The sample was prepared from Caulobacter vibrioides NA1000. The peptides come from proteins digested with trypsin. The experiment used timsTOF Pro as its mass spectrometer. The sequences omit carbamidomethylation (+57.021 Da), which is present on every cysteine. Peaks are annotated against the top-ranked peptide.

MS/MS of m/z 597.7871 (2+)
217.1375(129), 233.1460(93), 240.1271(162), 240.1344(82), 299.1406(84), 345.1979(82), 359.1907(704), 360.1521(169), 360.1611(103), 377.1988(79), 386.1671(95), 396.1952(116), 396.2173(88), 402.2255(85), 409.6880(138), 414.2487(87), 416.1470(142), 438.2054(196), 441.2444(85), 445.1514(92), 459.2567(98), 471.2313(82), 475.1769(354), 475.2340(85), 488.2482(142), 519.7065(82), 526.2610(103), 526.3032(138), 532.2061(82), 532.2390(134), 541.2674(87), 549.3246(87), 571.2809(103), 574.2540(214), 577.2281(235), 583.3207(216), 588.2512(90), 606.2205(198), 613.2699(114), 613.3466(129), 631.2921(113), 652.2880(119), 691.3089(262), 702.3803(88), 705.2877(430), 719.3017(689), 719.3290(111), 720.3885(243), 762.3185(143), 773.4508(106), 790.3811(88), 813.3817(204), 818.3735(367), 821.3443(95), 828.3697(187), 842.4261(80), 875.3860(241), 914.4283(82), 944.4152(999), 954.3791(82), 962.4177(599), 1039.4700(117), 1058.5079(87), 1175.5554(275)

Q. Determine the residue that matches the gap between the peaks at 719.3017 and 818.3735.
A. A difference of 99.0718 is observed; it matches valine (V), residue mass 99.0684.

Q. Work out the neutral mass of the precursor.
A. 1193.560 Da, where the mass equals 2 times (m/z − 1.00728).

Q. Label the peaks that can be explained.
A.
- y(2), 233.1460
- y(4), 377.1988
- y(7), 720.3885
- b(3), 360.1611
- b(4), 475.1769
- b(6), 719.3017
- b(7), 818.3735
- b(8), 875.3860
- b(9), 962.4177
- y(4)-H2O, 359.1907
- y(7)-H2O, 702.3803
- b(9)-H2O, 944.4152
- a(2), 217.1375
- a(6), 691.3089
- int(DPF), 360.1521
- int(PFVGS), 488.2482

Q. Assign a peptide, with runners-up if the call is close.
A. IMDDPFVGSLT
Conf.: 99%

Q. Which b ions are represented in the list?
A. b3, b4, b6, b7, b8 and b9.